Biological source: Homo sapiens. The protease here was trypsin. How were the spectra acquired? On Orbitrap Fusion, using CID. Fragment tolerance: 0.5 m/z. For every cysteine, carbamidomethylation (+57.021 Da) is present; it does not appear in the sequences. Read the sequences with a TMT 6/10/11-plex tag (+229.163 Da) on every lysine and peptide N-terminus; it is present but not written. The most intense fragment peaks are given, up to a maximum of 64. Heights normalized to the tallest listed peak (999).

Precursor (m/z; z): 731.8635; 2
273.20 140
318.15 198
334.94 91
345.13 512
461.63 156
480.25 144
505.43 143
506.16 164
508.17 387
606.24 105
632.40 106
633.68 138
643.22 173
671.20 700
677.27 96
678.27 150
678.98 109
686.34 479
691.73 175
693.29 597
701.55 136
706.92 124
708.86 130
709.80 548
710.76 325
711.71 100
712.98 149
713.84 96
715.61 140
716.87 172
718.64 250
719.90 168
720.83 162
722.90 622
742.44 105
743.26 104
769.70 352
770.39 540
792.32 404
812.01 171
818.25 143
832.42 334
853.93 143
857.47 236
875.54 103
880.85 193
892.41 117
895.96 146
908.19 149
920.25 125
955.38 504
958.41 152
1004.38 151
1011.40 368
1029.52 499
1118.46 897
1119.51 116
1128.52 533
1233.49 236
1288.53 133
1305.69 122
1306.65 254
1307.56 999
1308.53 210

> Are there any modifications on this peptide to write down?
No, nothing to report.

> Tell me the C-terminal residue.
Arginine, R.

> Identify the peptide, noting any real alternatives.
DYYVSTAVCR [confident]

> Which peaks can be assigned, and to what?
y2 = 334.94, y5 = 606.24, y6 = 693.29, y7 = 792.32, y8 = 955.38, y9 = 1118.46, b1 = 345.13, b2 = 508.17, b3 = 671.20, b4 = 770.39, b5 = 857.47, b6 = 958.41, b7 = 1029.52, b8 = 1128.52, b9 = 1288.53, b7-H2O = 1011.40, a2 = 480.25, a3 = 643.22, prec-H2O++ = 722.90, y9 M+1 = 1119.51